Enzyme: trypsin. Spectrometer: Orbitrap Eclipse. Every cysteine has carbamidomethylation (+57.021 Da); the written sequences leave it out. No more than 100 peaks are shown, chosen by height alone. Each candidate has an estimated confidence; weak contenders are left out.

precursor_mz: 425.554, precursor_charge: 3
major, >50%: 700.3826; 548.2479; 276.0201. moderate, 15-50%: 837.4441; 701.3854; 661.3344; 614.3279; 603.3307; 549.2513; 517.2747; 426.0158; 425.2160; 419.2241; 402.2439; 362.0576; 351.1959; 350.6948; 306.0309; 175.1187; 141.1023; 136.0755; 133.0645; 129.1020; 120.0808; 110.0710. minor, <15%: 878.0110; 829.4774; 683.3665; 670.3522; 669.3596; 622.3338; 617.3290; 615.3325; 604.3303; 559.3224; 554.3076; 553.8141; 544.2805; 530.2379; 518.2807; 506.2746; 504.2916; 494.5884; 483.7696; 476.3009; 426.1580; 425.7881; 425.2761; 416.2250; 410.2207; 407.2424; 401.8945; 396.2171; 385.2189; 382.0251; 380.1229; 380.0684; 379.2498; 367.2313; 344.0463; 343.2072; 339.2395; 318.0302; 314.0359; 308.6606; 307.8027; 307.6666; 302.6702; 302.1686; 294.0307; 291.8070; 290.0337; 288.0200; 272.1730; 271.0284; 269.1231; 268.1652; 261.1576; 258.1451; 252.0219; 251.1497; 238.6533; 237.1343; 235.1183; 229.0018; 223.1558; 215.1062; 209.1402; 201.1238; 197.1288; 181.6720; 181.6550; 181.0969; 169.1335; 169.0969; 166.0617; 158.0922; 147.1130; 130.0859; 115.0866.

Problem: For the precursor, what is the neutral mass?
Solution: 1273.640 Da, calculated as (m/z − 1.00728) × 3.

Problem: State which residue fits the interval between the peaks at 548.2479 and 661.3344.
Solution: Peak-to-peak difference 113.0865; matches leucine or isoleucine (L/I), residue mass 113.0841.

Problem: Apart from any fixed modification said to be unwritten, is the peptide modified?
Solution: No reportable modification.

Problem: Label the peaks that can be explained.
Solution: Imm-F at 120.0808 | y1-NH3 at 158.0922 | y1 at 175.1187 | b2-NH3 at 269.1231 | y5++ at 307.6666 | y3-NH3 at 385.2189 | y3 at 402.2439 | y4 at 517.2747 | y4 M+1 at 518.2807 | b4-H2O at 530.2379 | b4 at 548.2479 | b4 M+1 at 549.2513 | y5 at 614.3279 | y5 M+1 at 615.3325 | b5 at 661.3344

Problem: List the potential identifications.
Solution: ERFDLPDQVR (very high, 99%)
Likely also present: APAVVHPPSMLR (3+, m/z 425.57): b2 at 169.0969 | y4 at 506.2746 | y5 at 603.3307 | y6 at 700.3826 | y7 at 837.4441